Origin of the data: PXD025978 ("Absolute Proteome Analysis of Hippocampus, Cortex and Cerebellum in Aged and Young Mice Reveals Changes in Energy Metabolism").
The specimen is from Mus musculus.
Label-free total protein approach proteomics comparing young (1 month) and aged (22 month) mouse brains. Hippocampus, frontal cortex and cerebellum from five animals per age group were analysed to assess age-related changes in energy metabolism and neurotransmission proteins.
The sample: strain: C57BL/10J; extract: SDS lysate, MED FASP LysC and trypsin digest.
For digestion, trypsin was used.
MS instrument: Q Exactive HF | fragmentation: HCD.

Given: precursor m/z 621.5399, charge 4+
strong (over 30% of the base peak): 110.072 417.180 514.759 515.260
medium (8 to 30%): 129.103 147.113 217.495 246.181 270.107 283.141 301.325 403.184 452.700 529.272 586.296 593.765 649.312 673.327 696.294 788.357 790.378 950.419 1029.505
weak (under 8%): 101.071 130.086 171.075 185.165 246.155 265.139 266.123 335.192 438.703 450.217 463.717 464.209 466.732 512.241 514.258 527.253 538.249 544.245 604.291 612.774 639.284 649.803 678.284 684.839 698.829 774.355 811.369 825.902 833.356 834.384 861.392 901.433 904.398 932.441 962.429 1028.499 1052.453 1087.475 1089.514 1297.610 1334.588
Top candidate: HQEETAHAPGQPLHCSTGSPGDVK
Probability: 0.90
Other candidates: none close
Monoisotopic mass: 2482.1295 Da | Mass error: +0.4 ppm | Bonds covered: 9 of 23
Annotation: 147.11 (y(1)) | 246.18 (y(2)) | 950.42 (y(10)) | 1087.48 (y(11)) | 544.25 (y(11)^2) | 1297.61 (y(13)) | 649.31 (y(13)^2) | 790.38 (y(16)^2) | 527.25 (y(16)^3) | 825.90 (y(17)^2) | 266.12 (b(2)) | 696.29 (b(6)) | 833.36 (b(7)) | 417.18 (b(7)^2) | 904.40 (b(8)) | 452.70 (b(8)^2) | 593.77 (b(11)^2) | 698.83 (b(13)^2) | 129.10 (y(1)-18) | 130.09 (y(1)-17) | 678.28 (b(6)-18) | 270.11 (internal-PGD) | 283.14 (internal-PGQ) | 101.07 (immonium Q) | 110.07 (immonium H)